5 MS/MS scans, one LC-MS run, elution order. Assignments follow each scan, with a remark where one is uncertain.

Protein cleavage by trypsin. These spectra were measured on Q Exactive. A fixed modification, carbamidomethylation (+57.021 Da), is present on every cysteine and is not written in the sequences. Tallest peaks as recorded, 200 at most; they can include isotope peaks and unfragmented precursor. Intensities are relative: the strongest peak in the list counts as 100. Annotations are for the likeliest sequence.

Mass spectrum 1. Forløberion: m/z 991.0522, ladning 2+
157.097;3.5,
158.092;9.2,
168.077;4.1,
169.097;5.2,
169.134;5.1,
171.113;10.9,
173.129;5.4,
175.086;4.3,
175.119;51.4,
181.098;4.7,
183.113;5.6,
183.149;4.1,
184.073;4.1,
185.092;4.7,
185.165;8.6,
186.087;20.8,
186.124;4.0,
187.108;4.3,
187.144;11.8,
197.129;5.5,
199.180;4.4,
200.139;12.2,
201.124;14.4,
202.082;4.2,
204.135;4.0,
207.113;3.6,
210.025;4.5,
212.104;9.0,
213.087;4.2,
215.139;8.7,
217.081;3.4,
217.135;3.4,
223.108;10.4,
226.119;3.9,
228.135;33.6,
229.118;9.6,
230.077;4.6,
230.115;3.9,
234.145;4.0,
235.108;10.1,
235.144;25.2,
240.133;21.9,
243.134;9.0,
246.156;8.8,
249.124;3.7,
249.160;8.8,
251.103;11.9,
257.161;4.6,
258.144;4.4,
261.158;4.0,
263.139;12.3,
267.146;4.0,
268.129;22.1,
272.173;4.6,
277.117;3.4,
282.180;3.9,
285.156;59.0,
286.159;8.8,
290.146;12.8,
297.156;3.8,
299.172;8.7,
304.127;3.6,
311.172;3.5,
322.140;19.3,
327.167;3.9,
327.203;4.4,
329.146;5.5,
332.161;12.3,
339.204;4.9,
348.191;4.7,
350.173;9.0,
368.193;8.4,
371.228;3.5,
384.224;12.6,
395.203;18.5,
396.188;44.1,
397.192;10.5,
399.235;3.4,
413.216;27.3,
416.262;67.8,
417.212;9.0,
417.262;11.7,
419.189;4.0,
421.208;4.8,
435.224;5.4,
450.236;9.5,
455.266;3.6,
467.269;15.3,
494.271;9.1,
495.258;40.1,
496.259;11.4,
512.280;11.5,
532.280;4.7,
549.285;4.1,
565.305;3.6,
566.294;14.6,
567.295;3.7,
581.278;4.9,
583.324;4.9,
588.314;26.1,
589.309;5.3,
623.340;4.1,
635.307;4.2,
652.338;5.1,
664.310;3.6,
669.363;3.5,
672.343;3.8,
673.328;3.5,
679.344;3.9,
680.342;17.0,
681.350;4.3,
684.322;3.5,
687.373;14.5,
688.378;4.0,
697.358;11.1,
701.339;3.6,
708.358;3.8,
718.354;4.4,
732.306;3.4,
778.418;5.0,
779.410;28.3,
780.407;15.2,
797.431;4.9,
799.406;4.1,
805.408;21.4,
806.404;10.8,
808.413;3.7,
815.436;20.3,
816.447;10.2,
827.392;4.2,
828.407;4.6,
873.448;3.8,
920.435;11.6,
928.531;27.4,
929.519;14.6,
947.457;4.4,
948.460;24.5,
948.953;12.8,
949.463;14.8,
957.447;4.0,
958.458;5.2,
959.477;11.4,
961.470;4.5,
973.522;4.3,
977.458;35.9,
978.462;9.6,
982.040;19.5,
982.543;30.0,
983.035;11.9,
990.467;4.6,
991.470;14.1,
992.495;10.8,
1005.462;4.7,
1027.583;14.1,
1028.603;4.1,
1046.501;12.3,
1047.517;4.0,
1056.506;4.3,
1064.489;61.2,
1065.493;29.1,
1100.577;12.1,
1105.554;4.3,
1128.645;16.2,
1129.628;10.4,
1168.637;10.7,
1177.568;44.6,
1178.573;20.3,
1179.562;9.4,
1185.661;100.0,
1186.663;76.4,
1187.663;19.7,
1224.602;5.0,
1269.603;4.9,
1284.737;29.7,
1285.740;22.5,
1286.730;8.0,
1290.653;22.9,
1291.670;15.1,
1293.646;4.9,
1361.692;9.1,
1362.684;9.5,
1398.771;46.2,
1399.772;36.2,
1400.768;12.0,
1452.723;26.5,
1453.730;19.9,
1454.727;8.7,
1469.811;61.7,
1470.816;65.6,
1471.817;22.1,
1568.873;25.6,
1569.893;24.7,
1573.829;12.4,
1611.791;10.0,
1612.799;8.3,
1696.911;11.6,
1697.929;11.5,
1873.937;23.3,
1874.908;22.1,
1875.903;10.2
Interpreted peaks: {"175.119": "y1 +R", "246.156": "y2 +A", "416.262": "y4 +GI", "588.314": "y6 +GD", "687.373": "y7 +V", "815.436": "y8 +Q", "928.531": "y9 +L", "1027.583": "y10 +V", "1128.645": "y11 +T", "1185.661": "y12 +G", "1284.737": "y13 +V", "1398.771": "y14 +N", "1469.811": "y15 +A", "1568.873": "y16 +V", "1696.911": "y17 +Q", "186.087": "b2 +QG", "285.156": "b3 +V", "413.216": "b4 +Q", "512.280": "b5 +V", "583.324": "b6 +A", "697.358": "b7 +N", "399.235": "y4-NH3", "669.363": "y7-H2O", "797.431": "y8-H2O", "1168.637": "y12-NH3", "168.077": "b2-H2O", "267.146": "b3-H2O", "268.129": "b3-NH3", "395.203": "b4-H2O", "396.188": "b4-NH3", "494.271": "b5-H2O", "495.258": "b5-NH3", "565.305": "b6-H2O", "566.294": "b6-NH3", "679.344": "b7-H2O", "680.342": "b7-NH3", "778.418": "b8-H2O", "779.410": "b8-NH3", "158.092": "a2", "257.161": "a3", "982.040": "parent-H2O++", "982.543": "parent-NH3++", "157.097": "GV internal", "171.113": "VA internal", "173.129": "TV-CO internal", "183.113": "TV-H2O internal", "200.139": "VQ-CO internal", "201.124": "TV internal", "228.135": "VQ internal", "230.077": "GDG internal", "240.133": "VGT-H2O internal", "258.144": "VGT internal", "299.172": "QVA internal", "327.203": "VQV internal", "329.146": "VGDG internal", "371.228": "GTVL internal", "384.224": "GVQV internal", "286.159": "b3 isotope", "397.192": "b4-NH3 isotope", "417.262": "y4 isotope", "496.259": "b5-NH3 isotope", "567.295": "b6-NH3 isotope", "681.350": "b7-NH3 isotope", "688.378": "y7 isotope", "780.407": "b8-NH3 isotope", "1186.663": "y12 isotope", "1187.663": "y12 2nd isotope", "1285.740": "y13 isotope", "1399.772": "y14 isotope", "1400.768": "y14 2nd isotope", "1470.816": "y15 isotope", "1471.817": "y15 2nd isotope"}
ID: QGVQVANVGTVLQVGDGIAR [high]
Precursor mass error: +7.4 ppm

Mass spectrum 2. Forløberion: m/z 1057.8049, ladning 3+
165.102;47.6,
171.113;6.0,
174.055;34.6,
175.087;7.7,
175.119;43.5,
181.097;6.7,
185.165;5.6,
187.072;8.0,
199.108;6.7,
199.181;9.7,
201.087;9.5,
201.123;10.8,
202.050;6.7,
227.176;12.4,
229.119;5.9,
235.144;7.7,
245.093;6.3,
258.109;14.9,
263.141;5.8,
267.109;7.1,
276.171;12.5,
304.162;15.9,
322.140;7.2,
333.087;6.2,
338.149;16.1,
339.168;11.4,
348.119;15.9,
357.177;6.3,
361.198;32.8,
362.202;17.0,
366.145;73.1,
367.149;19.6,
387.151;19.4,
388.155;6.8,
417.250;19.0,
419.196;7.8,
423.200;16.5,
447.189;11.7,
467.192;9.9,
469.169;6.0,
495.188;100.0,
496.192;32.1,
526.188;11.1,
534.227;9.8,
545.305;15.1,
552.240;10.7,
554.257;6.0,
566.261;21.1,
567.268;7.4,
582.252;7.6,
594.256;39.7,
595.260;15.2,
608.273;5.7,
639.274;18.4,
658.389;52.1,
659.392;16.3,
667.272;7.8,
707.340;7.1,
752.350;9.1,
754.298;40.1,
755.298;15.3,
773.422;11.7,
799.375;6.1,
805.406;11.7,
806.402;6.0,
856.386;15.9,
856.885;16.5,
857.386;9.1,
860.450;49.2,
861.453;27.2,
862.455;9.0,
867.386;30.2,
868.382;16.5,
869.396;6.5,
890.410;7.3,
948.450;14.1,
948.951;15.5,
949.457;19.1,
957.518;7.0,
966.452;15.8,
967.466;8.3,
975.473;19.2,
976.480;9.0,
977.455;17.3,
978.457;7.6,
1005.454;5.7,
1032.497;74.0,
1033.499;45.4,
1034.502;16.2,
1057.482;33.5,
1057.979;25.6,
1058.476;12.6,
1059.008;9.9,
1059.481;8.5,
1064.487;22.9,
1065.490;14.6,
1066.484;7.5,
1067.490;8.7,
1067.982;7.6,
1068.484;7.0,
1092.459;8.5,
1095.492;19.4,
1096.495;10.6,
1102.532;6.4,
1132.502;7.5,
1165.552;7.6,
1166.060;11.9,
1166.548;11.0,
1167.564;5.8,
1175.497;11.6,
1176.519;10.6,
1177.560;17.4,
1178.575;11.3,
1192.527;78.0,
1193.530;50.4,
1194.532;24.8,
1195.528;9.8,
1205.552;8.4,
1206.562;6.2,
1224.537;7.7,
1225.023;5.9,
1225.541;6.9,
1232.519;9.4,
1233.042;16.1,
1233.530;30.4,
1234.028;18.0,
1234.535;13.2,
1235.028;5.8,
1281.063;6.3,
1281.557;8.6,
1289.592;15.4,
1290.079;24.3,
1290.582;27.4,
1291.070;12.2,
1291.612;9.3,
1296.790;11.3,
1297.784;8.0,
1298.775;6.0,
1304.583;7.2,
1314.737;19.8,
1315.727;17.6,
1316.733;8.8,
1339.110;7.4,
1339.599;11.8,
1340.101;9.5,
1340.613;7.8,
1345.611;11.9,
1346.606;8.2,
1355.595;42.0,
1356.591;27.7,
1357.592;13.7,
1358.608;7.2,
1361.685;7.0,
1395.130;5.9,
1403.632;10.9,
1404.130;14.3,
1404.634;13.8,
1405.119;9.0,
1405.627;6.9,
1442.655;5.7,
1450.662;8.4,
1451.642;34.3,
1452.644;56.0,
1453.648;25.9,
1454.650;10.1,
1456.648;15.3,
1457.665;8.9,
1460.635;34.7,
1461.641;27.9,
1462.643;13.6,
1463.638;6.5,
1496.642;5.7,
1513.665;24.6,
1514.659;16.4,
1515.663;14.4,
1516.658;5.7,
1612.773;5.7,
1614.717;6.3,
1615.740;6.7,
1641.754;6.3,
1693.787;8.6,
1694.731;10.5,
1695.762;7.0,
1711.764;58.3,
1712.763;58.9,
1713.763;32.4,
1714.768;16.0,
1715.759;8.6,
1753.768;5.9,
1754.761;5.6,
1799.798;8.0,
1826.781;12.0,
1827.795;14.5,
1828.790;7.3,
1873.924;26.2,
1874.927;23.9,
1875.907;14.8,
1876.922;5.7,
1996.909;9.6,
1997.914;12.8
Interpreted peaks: {"175.119": "y1 +R", "304.162": "y2 +E", "417.250": "y3 +L", "545.305": "y4 +Q", "658.389": "y5 +L", "773.422": "y6 +D", "860.450": "y7 +S", "975.473": "y8 +D", "1032.497": "y9 +G", "1192.527": "y10 +C", "1355.595": "y11 +Y", "1456.648": "y12 +T", "1513.665": "y13 +G", "1614.717": "y14 +T", "1711.764": "y15 +P", "856.386": "y15++", "1826.781": "y16 +D", "1996.909": "y18 +GI", "1067.490": "y19++ +H", "1233.042": "y22++ +SDE", "1289.592": "y23++ +I", "1339.110": "y24++ +V", "1403.632": "y25++ +E", "366.145": "b2 +FW(+31.99)", "495.188": "b3 +E", "594.256": "b4 +V", "707.340": "b5 +I", "1175.497": "b9", "1232.519": "b10 +G", "1345.611": "b11 +I", "1460.635": "b12 +D", "1496.642": "y13-NH3", "1694.731": "y15-NH3", "1281.063": "y23-NH3++", "1395.130": "y25-NH3++", "338.149": "a2", "467.192": "a3", "566.261": "a4", "171.113": "GI internal", "181.097": "PT-H2O internal", "199.108": "PT internal", "201.123": "IS internal", "229.119": "EV internal", "267.109": "EH internal", "322.140": "GTY internal", "333.087": "CGD internal", "348.119": "W(+31.99)E internal", "357.177": "DLQ internal", "423.200": "HGID internal", "447.189": "W(+31.99)EV internal", "469.169": "SDEH internal", "367.149": "b2 isotope", "496.192": "b3 isotope", "567.268": "a4 isotope", "595.260": "b4 isotope", "659.392": "y5 isotope", "856.885": "y15++ isotope", "857.386": "y15++ 2nd isotope", "861.453": "y7 isotope", "862.455": "y7 2nd isotope", "976.480": "y8 isotope", "1033.499": "y9 isotope", "1034.502": "y9 2nd isotope", "1193.530": "y10 isotope", "1194.532": "y10 2nd isotope", "1195.528": "y10 3rd isotope", "1281.557": "y23-NH3++ isotope", "1346.606": "b11 isotope", "1356.591": "y11 isotope", "1357.592": "y11 2nd isotope", "1404.130": "y25++ isotope", "1404.634": "y25++ 2nd isotope", "1461.641": "b12 isotope", "1462.643": "b12 2nd isotope", "1463.638": "b12 3rd isotope", "1514.659": "y13 isotope", "1515.663": "y13 2nd isotope", "1516.658": "y13 3rd isotope", "1712.763": "y15 isotope", "1713.763": "y15 2nd isotope", "1714.768": "y15 3rd isotope", "1827.795": "y16 isotope", "1828.790": "y16 2nd isotope", "1997.914": "y18 isotope"}
ID: FW(+31.99)EVISDEHGIDPTGTYCGDSDLQLER [fairly high]
Precursor mass error: +4.8 ppm

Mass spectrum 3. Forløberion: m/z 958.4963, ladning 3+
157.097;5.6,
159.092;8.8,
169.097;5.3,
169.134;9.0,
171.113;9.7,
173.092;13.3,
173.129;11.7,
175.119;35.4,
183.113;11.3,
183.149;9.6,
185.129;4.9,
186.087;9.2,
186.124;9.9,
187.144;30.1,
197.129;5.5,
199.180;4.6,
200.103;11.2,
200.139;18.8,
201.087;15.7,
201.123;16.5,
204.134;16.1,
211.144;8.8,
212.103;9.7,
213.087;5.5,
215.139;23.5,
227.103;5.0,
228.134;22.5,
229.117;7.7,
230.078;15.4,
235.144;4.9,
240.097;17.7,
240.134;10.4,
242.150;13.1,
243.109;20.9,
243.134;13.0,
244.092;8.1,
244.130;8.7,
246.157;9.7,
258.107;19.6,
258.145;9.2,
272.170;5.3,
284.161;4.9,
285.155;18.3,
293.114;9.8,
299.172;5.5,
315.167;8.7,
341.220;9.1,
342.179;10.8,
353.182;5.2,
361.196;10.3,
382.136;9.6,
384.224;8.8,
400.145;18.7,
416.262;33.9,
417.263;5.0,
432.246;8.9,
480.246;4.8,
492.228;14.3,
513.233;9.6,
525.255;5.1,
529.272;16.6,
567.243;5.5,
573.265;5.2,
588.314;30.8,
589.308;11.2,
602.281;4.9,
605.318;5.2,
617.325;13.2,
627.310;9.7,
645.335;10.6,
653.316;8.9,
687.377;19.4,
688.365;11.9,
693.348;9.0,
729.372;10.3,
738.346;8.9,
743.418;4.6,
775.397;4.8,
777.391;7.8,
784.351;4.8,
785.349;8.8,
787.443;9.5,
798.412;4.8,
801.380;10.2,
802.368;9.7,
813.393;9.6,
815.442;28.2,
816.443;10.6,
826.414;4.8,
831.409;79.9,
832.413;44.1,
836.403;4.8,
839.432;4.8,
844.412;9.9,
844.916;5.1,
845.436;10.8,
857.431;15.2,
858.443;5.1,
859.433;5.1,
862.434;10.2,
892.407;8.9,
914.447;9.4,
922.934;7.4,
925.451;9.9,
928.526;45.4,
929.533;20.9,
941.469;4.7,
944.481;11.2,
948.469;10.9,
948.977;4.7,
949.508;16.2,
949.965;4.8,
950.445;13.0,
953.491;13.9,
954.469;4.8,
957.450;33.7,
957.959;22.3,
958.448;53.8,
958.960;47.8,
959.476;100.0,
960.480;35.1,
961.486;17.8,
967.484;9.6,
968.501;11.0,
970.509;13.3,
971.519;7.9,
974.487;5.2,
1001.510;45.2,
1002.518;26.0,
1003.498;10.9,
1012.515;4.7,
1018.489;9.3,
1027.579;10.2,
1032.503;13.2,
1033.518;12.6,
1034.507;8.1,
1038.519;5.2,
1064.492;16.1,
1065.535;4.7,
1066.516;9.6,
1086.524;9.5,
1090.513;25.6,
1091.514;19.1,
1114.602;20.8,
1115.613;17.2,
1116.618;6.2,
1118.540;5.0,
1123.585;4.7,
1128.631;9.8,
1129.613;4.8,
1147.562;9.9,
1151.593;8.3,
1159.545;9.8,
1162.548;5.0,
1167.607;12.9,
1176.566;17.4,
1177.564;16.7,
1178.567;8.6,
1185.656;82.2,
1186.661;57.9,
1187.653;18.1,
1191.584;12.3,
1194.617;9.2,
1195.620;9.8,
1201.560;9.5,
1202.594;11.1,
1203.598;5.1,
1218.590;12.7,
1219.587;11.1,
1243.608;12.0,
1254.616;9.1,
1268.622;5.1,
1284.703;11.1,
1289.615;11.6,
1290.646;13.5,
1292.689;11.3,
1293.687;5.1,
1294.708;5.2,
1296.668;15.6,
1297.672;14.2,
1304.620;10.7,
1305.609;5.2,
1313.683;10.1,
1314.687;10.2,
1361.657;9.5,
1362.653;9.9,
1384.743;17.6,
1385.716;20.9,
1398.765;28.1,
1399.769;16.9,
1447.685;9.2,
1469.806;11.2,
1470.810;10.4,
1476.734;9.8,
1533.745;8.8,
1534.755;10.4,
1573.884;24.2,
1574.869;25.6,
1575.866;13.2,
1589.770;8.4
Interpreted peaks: {"175.119": "y1 +R", "246.157": "y2 +A", "416.262": "y4 +GI", "588.314": "y6 +GD", "687.377": "y7 +V", "815.442": "y8 +Q", "928.526": "y9 +L", "1027.579": "y10 +V", "1128.631": "y11 +T", "1185.656": "y12 +G", "1284.703": "y13 +V", "1398.765": "y14 +N", "1469.806": "y15 +A", "258.107": "b2 +EQ", "777.391": "b6", "892.407": "b7 +D", "1176.566": "b10 +QGV", "1304.620": "b11 +Q", "844.412": "b15++", "798.412": "y8-NH3", "240.097": "b2-H2O", "353.182": "b3-H2O", "1159.545": "b10-NH3", "693.348": "b12-H2O++", "914.447": "b17-H2O++", "230.078": "GDG internal", "240.134": "VGT-H2O internal", "242.150": "GIA internal", "258.145": "VGT internal", "285.155": "QGV internal", "299.172": "QVA internal", "341.220": "VLQ internal", "342.179": "ANVG internal", "384.224": "GVQV internal", "417.263": "y4 isotope", "816.443": "y8 isotope", "844.916": "b15++ isotope", "929.533": "y9 isotope", "1177.564": "b10 isotope", "1178.567": "b10 2nd isotope", "1186.661": "y12 isotope", "1399.769": "y14 isotope", "1470.810": "y15 isotope"}
ID: EQIDKYDQGVQVANVGTVLQVGDGIAR via the M+1 peak [medium]

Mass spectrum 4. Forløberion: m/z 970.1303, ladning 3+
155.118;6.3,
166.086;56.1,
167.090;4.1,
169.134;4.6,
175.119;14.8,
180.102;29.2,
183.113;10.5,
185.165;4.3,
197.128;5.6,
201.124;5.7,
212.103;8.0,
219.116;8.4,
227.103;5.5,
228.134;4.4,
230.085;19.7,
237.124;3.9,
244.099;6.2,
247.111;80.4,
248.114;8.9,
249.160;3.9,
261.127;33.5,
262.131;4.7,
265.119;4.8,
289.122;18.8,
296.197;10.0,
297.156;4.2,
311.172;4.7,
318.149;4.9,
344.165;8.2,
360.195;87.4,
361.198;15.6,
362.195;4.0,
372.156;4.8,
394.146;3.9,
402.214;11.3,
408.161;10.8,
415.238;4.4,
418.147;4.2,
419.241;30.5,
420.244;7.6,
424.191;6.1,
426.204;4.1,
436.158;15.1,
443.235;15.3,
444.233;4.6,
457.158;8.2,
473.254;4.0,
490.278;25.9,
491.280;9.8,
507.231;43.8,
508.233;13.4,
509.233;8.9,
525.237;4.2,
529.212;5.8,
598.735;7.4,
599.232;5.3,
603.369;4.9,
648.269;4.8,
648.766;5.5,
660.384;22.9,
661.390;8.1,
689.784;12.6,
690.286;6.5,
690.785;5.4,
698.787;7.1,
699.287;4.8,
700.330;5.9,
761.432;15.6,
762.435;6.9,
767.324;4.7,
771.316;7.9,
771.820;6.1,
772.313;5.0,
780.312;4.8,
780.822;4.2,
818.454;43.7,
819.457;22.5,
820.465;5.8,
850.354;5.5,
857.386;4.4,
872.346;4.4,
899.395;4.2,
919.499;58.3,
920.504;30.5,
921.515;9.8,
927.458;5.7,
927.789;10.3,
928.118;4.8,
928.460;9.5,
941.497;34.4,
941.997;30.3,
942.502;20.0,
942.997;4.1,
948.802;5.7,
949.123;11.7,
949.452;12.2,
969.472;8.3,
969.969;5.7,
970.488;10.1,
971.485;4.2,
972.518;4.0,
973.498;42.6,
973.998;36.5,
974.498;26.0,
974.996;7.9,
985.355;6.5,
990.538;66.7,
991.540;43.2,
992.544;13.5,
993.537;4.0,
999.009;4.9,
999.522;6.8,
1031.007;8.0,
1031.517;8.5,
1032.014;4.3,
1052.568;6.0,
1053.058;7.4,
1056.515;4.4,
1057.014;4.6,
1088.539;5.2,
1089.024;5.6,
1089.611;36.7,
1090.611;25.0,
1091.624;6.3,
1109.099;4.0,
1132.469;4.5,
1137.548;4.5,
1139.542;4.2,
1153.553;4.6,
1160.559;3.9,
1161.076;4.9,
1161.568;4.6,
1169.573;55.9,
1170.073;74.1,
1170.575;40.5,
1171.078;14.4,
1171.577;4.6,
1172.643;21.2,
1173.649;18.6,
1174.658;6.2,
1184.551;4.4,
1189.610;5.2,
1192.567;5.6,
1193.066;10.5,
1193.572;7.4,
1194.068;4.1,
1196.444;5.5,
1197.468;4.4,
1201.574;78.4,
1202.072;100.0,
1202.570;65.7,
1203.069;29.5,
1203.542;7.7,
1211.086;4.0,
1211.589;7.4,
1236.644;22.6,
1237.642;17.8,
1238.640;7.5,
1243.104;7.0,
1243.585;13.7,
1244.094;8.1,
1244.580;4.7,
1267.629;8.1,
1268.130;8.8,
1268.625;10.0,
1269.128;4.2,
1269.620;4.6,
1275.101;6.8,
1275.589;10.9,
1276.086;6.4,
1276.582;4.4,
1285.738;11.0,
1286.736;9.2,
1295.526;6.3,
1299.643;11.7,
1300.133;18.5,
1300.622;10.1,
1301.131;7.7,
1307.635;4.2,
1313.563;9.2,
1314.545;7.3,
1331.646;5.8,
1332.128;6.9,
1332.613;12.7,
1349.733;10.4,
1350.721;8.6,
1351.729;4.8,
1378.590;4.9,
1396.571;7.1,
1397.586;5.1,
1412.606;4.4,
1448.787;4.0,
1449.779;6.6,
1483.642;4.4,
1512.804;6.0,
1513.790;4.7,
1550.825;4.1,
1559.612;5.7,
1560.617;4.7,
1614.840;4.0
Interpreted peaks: {"175.119": "y1 +R", "419.241": "y3 +PF", "490.278": "y4 +A", "603.369": "y5 +I", "660.384": "y6 +G", "761.432": "y7 +T", "818.454": "y8 +G", "919.499": "y9 +T", "990.538": "y10 +A", "1089.611": "y11 +V", "1236.644": "y12 +M(+15.99)", "1349.733": "y13 +I", "1512.804": "y14 +Y", "1295.526": "b11", "1396.571": "b12 +T", "1559.612": "b13 +Y", "402.214": "y3-NH3", "473.254": "y4-NH3", "972.518": "y10-H2O", "1172.643": "y12-CH4SO", "1285.738": "y13-CH4SO", "1448.787": "y14-CH4SO", "318.149": "M(+15.99)VA internal", "360.195": "IM(+15.99)V internal", "424.191": "YIM(+15.99) internal", "525.237": "TYIM(+15.99) internal", "361.198": "IM(+15.99)V internal isotope", "420.244": "y3 isotope", "491.280": "y4 isotope", "661.390": "y6 isotope", "762.435": "y7 isotope", "819.457": "y8 isotope", "820.465": "y8 2nd isotope", "920.504": "y9 isotope", "921.515": "y9 2nd isotope", "991.540": "y10 isotope", "992.544": "y10 2nd isotope", "1090.611": "y11 isotope", "1173.649": "y12-CH4SO isotope", "1174.658": "y12-CH4SO 2nd isotope", "1237.642": "y12 isotope", "1238.640": "y12 2nd isotope", "1286.736": "y13-CH4SO isotope", "1397.586": "b12 isotope", "1449.779": "y14-CH4SO isotope", "1560.617": "b13 isotope"}
ID: VMLMPEDDPNMTYIM(+15.99)VATGTGIAPFR plus a sodium ion in place of a proton (+21.982 Da), site not determined [fairly high]; VM(+15.99)LMPEDDPNMTYIMVATGTGIAPFR with a sodium ion in place of a proton (+21.982 Da); the site is not settled [very low]
Too few site-determining ions to place the modification firmly.

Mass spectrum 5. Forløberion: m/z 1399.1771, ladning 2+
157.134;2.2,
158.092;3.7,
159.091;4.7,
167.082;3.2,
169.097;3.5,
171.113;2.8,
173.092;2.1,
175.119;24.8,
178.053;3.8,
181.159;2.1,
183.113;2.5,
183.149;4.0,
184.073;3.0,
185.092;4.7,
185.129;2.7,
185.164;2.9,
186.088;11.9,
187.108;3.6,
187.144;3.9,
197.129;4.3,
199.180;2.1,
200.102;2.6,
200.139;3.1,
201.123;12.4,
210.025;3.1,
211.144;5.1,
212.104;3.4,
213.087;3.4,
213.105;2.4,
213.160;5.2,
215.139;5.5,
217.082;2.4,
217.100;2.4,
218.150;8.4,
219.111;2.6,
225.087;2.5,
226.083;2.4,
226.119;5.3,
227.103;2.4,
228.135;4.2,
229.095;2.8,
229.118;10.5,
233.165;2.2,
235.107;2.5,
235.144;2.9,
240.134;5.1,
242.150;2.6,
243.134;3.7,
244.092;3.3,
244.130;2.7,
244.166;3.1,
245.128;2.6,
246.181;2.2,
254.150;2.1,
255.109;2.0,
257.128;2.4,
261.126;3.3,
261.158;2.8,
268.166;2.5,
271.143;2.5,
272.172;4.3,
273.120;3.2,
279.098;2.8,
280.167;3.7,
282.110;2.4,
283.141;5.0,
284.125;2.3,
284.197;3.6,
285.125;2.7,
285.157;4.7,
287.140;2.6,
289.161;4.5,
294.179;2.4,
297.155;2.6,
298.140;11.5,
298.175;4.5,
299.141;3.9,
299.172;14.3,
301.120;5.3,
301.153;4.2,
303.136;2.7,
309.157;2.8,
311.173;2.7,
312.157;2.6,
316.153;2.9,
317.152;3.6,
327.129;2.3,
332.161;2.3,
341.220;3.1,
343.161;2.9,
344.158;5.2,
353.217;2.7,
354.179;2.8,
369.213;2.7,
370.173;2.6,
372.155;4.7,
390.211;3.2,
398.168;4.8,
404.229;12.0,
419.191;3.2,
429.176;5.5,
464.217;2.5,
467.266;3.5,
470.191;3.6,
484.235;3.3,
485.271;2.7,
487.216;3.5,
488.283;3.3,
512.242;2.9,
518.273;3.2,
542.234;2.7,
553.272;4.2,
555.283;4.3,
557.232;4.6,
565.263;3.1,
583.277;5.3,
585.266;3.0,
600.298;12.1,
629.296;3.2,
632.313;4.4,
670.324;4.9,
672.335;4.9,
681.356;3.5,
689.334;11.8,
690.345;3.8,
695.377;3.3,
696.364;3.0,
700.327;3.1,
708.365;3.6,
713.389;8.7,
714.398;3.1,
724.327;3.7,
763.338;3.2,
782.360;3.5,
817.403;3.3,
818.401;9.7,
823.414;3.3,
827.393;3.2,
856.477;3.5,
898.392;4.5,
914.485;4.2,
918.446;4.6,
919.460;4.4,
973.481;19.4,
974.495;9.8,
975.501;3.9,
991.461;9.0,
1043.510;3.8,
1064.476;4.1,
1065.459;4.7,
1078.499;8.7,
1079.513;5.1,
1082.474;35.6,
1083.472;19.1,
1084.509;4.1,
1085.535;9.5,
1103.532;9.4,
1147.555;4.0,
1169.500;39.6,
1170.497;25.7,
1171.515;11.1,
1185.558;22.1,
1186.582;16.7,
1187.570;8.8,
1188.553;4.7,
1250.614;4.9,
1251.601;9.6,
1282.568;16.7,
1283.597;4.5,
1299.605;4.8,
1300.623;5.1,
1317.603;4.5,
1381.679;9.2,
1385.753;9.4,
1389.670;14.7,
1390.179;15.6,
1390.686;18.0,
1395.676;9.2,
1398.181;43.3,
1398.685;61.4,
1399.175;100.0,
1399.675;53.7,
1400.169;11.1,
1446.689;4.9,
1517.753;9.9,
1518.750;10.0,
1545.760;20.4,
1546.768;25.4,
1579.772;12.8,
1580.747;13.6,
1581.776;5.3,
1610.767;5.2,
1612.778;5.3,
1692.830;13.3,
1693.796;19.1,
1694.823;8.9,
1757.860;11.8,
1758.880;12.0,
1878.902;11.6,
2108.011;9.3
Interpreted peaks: {"218.150": "y2 +AK", "404.229": "y3 +W", "518.273": "y4 +N", "632.313": "y5 +N", "689.334": "y6 +G", "817.403": "y8 +GA", "918.446": "y9 +T", "1103.532": "y11 +GQ", "1250.614": "y12 +F", "1610.767": "y15 +NFV", "226.119": "b3 +AGP", "818.401": "b8", "1186.582": "b11 +RPD", "1300.623": "b12 +N", "1546.768": "b14 +FV", "1878.902": "b17 +FGQ", "2108.011": "b20 +TGA", "200.139": "y2-H2O", "201.123": "y2-NH3", "1283.597": "b12-NH3", "1188.553": "b23-NH3++", "1389.670": "parent-H2O++", "1398.685": "parent++", "186.088": "GAG internal", "299.172": "GQL internal", "327.129": "PDN internal", "344.158": "GQTG internal", "159.091": "imm W", "1390.179": "parent-H2O++ isotope", "1390.686": "parent-H2O++ 2nd isotope", "1399.175": "parent++ isotope", "1399.675": "parent++ 2nd isotope", "1400.169": "parent++ 3rd isotope"}
ID: AGPFGQLFRPDNFVFGQTGAGNNWAK via the M+1 peak [low]